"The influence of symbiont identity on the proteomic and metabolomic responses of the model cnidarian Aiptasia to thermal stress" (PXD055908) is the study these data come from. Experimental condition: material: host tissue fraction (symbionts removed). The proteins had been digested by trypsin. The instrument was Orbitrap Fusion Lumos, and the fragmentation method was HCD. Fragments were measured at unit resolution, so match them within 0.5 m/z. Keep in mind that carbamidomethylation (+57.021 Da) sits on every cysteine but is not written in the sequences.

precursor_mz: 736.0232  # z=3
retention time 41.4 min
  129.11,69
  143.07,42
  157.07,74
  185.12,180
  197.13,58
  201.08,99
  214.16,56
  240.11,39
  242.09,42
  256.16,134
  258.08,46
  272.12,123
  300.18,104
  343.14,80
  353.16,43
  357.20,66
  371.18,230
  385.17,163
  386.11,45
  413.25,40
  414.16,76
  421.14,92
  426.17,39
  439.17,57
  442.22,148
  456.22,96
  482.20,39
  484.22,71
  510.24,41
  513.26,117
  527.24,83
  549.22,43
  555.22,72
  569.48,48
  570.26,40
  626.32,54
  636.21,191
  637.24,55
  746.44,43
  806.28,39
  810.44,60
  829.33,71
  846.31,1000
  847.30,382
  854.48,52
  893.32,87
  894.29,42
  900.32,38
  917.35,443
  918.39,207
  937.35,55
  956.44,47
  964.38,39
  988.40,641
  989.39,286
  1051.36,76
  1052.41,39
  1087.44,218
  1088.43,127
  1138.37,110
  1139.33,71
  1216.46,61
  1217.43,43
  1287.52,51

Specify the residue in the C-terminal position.
Residue: lysine (K).

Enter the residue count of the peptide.
Length: 20 residues.

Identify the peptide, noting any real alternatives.
QLEQAQQELSSASSEEDKAK
Probability: 99%
Competing matches: none

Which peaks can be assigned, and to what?
371.18,b3
1138.37,y11
201.08,y2-NH3
893.32,y8
343.14,a3
1139.33,y11 isotope
129.11,y1-H2O
214.16,a2
937.35,b8-H2O
626.32,y12++
854.48,y16++
353.16,b3-H2O
242.09,b2
894.29,y8 isotope
806.28,y7
482.20,b4-NH3
964.38,y9